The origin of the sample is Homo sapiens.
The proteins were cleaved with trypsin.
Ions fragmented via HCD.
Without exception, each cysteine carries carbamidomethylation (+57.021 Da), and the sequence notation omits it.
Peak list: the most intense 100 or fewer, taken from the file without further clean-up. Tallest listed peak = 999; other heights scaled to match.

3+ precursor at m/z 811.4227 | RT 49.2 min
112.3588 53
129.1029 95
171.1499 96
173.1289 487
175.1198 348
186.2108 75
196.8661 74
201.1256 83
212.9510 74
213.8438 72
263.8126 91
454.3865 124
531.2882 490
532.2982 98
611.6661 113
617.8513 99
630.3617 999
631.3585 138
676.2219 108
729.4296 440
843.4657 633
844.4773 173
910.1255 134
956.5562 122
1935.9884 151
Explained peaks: y1 +R at 175.1198, y4 +EQV at 531.2882, y5 +V at 630.3617, y6 +V at 729.4296, y7 +N at 843.4657, y8 +L at 956.5562, b2 +SI at 201.1256, a2 at 173.1289
Proposed peptide: SINDPEHPLTLEELNVVEQVR via the M+1 peak
Probability: 90%
Runners-up: n/a
Calculated monoisotopic mass: 2430.2391 Da | Share of listed intensity explained: 67% | Protein: Cytosolic iron-sulfur assembly component 2B (CIAO2B, Q9Y3D0) | Location: 52-72 | Taxon: Homo sapiens | Neutral mass: 2431.246 Da (M+1 peak) | Order not shown by the fragments: S1-I2, N3-E13, E18-V20